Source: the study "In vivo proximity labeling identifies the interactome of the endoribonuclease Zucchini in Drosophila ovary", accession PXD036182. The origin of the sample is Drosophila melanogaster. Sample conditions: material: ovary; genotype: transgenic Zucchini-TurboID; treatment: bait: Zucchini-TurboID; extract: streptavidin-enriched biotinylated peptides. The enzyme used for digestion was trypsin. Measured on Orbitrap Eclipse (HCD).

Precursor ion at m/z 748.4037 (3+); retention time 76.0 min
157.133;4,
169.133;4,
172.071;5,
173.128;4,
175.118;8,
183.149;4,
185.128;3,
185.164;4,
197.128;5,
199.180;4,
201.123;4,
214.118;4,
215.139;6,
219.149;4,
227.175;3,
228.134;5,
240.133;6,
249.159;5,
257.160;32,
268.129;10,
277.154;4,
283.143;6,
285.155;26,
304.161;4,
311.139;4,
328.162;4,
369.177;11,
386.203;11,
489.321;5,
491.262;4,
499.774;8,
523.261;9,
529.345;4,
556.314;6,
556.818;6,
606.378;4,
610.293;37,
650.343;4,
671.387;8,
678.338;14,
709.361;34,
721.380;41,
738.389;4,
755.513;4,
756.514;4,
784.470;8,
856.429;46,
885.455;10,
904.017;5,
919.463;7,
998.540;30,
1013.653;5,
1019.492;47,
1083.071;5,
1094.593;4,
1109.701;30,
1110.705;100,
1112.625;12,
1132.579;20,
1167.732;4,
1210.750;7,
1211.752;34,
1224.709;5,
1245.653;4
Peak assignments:
- 175.118: y1 +R
- 523.261: y4 +NYA
- 610.293: y5 +S
- 709.361: y6 +V
- 856.429: y7 +F
- 1019.492: y8 +Y
- 1132.579: y9 +L
- 1245.653: y10 +I
- 214.118: b2 +VN
- 328.162: b3 +N
- 738.389: b7
- 885.455: b8 +F
- 998.540: b9 +L
- 499.774: b9++
- 556.314: b10++ +I
- 1224.709: b11 +L
- 491.262: b9-NH3++
- 1094.593: b10-NH3
- 671.387: internal-PNKAFL
- 556.818: b10++ iso1
Leading candidate: VNNPNKAFLILYFVSNYAR
Reliability: confident
Mods: none | Calculated mass: 2242.1899 Da | Explained intensity: 39% | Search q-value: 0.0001 | Species: Drosophila melanogaster | Measured neutral mass: 2242.189 Da